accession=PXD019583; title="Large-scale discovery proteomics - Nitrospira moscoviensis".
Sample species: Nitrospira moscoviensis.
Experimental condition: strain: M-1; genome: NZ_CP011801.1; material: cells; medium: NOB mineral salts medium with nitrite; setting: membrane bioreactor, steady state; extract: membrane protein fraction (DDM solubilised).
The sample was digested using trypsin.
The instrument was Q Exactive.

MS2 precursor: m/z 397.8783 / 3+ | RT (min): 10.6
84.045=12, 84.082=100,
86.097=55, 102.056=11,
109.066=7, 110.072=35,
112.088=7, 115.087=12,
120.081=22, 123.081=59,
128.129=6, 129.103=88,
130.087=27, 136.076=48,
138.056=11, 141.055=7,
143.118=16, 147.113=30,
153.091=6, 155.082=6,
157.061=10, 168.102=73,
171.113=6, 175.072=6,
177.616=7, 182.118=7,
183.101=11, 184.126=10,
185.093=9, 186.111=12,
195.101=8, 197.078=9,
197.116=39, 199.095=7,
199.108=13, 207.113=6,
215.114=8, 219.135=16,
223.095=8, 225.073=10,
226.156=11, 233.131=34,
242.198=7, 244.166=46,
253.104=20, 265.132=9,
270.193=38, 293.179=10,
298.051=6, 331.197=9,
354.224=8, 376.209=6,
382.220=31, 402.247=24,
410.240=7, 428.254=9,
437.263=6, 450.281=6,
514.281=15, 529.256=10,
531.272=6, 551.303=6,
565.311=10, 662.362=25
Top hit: RIPM[+15.9949]YSPSPK (high)
PTMs: oxidation on M4
Formula: C53H86N14O15S
Calculated monoisotopic mass: 1190.6118 Da
Precursor mass error: +1.1 ppm
Matched intensity: 43%
Bond coverage: 7 of 9
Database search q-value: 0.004
Measured neutral mass: 1190.613 Da
What each peak is:
immonium K-NH3	84.082
immonium L/I	86.097
immonium R-NH3	112.088
y1-H2O	129.103
y1-NH3	130.087
immonium Y	136.076
y1	147.113
b3^2	184.126
y2-H2O	226.156
a2	242.198
y2	244.166
b2	270.193
y3	331.197
y4-H2O	410.240
y4	428.254
b4-CH4SO	450.281
b4	514.281